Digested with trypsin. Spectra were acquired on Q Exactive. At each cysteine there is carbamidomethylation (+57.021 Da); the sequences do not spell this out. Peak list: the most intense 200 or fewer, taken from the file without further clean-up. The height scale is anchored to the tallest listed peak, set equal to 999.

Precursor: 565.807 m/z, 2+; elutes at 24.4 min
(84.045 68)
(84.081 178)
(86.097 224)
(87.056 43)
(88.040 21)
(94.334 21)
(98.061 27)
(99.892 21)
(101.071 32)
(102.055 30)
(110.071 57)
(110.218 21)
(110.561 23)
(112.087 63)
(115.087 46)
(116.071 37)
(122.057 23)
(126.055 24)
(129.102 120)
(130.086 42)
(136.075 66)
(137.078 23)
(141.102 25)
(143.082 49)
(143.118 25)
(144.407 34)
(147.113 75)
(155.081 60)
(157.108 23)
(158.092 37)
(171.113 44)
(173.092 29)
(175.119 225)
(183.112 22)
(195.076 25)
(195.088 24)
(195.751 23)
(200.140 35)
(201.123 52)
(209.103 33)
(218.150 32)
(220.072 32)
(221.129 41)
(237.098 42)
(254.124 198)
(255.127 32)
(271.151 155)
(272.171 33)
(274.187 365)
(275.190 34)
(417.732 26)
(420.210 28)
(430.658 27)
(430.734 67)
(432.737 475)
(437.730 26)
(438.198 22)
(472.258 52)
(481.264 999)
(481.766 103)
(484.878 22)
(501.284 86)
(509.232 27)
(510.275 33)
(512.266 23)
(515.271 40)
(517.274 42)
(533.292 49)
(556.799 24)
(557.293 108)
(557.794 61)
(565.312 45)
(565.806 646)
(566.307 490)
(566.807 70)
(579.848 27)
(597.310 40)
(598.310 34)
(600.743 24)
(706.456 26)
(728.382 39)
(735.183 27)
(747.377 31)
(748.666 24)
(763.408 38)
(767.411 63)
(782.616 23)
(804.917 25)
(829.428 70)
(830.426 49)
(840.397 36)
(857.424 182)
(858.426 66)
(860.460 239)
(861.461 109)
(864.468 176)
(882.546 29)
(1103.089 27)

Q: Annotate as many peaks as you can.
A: y1 +R = 175.12 | y2 +V = 274.19 | y4 +NE = 517.27 | y6 +FV = 763.41 | y7 +P = 860.46 | y7²⁺ = 430.73 | b2 +NR = 271.15 | b4 +PF = 515.27 | b6 +VN = 728.38 | b7 +E = 857.42 | y1-H2O = 157.11 | y1-NH3 = 158.09 | b2-NH3 = 254.12 | b5-NH3 = 597.31 | b7-NH3 = 840.40 | b7-H2O²⁺ = 420.21 | a1 = 87.06 | a7 = 829.43 | precursor-H2O²⁺ = 556.80 | precursor-NH3²⁺ = 557.29 | precursor²⁺ = 565.81 | E-H2O immonium = 84.05 | E immonium = 102.06 | R-NH3 immonium = 112.09 | b2-NH3 isotope = 255.13 | y2 isotope = 275.19 | precursor-NH3²⁺ isotope = 557.79 | precursor²⁺ isotope = 566.31 | precursor²⁺ 2nd isotope = 566.81 | a7 isotope = 830.43 | b7 isotope = 858.43 | y7 isotope = 861.46

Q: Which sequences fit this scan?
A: NRPFVNEVR (99%)

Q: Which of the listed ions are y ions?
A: y1, y2, y4, y6 and y7.

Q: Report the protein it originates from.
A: Cholesterol 24-hydroxylase (LOC115573549, A0A671V6V6), residues 250 to 258 (shared; other genes: 1).